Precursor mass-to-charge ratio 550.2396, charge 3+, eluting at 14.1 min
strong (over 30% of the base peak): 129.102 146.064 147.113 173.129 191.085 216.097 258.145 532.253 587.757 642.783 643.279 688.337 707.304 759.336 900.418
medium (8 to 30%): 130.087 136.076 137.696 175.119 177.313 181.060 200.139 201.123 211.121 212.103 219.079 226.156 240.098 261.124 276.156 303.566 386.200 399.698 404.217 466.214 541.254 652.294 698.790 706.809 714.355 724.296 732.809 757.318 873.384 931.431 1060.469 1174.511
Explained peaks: 129.102: y1-H2O | 130.087: y1-NH3 | 147.113: y1 | 191.085: a2 | 216.097: int(SQ) | 219.079: b2 | 258.145: y2-H2O | 276.156: y2 | 386.200: y3-H2O | 399.698: y6-H2O++ | 404.217: y3 | 466.214: y7++ | 541.254: int(QHFQ) | 587.757: y9++ | 642.783: y10-H2O++ | 643.279: y10-NH3++ | 688.337: y5 | 706.809: y11-H2O++ | 707.304: y11-NH3++ | 759.336: y12++ | 931.431: y7 | 1060.469: y8 | 1174.511: y9
Call: MSQQNEDQHFQEK (confident)
Formula: C67H101N21O26S | Calculated mass: 1647.6947 Da | Error: +1.4 ppm | Matched intensity: 61% | Bond coverage: 9 of 12 | Measured neutral mass: 1647.697 Da | Residues whose order the peaks leave open: D7-Q8, H9-F10

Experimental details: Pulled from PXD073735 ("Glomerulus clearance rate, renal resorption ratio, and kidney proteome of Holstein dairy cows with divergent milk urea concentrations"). The biological material was derived from Bos taurus. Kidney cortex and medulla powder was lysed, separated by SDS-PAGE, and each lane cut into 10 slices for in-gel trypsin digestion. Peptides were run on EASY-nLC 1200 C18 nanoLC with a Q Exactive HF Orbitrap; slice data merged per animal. Recorded for this sample: strain: German Holstein; material: kidney cortex and medulla; medium: total mixed ration, 15% crude protein. enzyme=trypsin. Instrument of acquisition: Q Exactive HF.